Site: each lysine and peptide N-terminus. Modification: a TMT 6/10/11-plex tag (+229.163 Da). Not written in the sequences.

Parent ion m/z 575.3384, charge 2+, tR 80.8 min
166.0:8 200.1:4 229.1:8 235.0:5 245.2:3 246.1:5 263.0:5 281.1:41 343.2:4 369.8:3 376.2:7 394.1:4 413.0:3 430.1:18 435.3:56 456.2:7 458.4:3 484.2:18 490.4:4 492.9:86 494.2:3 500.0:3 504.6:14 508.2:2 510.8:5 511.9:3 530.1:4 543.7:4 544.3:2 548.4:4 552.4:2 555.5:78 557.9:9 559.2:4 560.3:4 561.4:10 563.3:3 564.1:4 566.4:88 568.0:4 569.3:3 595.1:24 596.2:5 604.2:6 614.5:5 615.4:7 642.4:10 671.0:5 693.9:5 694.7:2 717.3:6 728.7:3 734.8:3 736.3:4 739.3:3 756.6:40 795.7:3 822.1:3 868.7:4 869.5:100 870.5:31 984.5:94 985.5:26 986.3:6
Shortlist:
1. LLVSNLDF | 0.99
PTMs: only the fixed ones; Molecular formula: C51[13C]4H89N10[15N]O15; Precursor error: -1.9 ppm; Matched intensity: 62%; Cleavages seen: 7 of 7; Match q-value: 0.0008; Precursor neutral mass: 1148.662 Da
Marked peaks: y(1) at 166.0, y(2)-H2O at 263.0, y(2) at 281.1, b(1) at 343.2, y(3)-H2O at 376.2, y(3) at 394.1, b(2) at 456.2, y(4) at 508.2, b(3) at 555.5, prec-H2O++ at 566.4, y(5) at 595.1, y(5) 13C at 596.2, b(4) at 642.4, b(5) at 756.6, b(6) at 869.5, b(6) 13C at 870.5, b(7) at 984.5, b(7) 13C at 985.5

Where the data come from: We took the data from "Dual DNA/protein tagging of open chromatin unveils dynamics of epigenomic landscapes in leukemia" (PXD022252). Species sampled: Homo sapiens. Cleaved with trypsin. Instrument and fragmentation method: LTQ Orbitrap, CID. Fragment masses are of low resolution, good to about 0.5 m/z.